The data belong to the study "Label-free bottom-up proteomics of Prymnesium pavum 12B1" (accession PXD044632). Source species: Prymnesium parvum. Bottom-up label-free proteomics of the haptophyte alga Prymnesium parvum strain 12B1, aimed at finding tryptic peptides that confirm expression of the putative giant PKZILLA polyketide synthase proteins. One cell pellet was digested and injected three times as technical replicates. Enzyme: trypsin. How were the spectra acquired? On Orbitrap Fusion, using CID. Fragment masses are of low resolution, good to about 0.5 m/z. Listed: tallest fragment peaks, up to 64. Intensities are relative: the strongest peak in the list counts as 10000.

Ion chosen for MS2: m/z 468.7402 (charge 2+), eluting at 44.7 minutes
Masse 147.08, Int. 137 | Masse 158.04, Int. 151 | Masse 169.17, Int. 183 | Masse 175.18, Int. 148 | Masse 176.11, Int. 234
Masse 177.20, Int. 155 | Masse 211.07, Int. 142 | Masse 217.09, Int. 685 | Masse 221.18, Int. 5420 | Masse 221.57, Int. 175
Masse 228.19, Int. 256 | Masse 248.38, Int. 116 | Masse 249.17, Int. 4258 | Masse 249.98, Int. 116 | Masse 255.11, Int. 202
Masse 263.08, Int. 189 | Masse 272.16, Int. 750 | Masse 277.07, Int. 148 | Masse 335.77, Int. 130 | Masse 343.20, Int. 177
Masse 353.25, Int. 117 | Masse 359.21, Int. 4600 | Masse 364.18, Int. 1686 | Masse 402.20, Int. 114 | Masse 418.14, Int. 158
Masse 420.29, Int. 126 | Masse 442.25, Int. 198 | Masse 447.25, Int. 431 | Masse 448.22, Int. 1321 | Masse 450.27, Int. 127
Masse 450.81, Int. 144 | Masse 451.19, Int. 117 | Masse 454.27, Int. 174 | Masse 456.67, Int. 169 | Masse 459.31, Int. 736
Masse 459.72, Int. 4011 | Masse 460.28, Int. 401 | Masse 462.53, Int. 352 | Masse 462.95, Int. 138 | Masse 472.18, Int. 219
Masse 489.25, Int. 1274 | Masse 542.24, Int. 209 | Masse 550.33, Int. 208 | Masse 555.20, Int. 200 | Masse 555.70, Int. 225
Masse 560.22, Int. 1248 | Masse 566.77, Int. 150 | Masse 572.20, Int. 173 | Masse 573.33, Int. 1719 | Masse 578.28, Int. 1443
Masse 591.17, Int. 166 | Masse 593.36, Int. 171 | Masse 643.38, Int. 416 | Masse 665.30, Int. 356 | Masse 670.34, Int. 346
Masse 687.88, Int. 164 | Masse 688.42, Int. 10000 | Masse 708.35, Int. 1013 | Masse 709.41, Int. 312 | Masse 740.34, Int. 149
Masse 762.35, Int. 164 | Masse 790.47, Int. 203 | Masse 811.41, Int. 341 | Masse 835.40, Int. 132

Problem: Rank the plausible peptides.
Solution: {"TFDTISPR": "99%"}

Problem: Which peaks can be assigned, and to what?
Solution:
a2	221.18
b2	249.17
y2-NH3	255.11
y2	272.16
y3	359.21
b3	364.18
b4-H2O	447.25
b4-NH3	448.22
parent-H2O++	459.72
y4	472.18
a5	550.33
b5-H2O	560.22
y5	573.33
b5	578.28
b6	665.30
y6-H2O	670.34
y6	688.42

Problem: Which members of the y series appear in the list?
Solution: y2, y3, y4, y5 and y6.

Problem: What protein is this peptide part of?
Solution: Amine oxidase (AB1Y20_022951, A0AB34JET0), residues 155 to 162.